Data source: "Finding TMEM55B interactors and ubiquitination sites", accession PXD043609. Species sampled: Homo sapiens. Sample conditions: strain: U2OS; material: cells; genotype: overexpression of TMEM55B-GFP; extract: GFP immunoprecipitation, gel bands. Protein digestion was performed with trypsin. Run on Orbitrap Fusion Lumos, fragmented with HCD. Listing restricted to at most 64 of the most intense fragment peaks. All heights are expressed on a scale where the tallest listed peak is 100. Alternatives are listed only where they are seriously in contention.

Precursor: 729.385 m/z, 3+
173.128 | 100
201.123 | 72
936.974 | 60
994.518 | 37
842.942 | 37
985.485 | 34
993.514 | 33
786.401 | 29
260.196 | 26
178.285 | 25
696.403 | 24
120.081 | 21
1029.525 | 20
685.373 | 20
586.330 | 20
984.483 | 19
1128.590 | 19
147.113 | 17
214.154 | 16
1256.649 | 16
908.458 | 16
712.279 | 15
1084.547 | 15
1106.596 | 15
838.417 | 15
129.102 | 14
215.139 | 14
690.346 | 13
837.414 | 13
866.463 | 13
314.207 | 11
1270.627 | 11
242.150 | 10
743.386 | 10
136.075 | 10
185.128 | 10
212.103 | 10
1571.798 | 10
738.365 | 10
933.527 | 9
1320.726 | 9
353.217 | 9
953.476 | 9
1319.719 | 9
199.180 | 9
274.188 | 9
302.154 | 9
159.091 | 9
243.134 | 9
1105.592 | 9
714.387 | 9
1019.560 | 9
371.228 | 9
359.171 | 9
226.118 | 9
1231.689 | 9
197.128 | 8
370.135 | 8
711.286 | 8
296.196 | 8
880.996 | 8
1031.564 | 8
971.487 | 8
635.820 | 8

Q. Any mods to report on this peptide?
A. No.

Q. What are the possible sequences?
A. SLLGMLSDLQVYKDSFELK, 0.99

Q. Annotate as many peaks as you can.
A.
Imm-F 120.08
y(1)-H2O 129.10
Imm-Y 136.08
y(1) 147.11
a(2) 173.13
b(2) 201.12
internal LQ-CO 214.15
internal EL-CO 215.14
internal LQ 242.15
internal EL 243.13
y(2) 260.20
b(3)-H2O 296.20
internal LGM 302.15
b(3) 314.21
b(4)-H2O 353.22
b(4) 371.23
y(11)²⁺ 685.37
y(6) 738.37
y(13)²⁺ 786.40
y(14)²⁺ 842.94
y(7) 866.46
y(15)²⁺ 908.46
y(16)²⁺ 936.97
y(17)²⁺ 993.51
y(8) 1029.53
y(9) 1128.59
y(10) 1256.65
y(13) 1571.80

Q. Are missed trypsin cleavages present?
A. 1, after K13.

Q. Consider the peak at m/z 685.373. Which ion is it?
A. m/z: 685.373 | Ion: y(11)²⁺ | Description: the last 11 residues (LQVYKDSFELK), charge 2+

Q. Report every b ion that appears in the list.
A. b2, b3 and b4.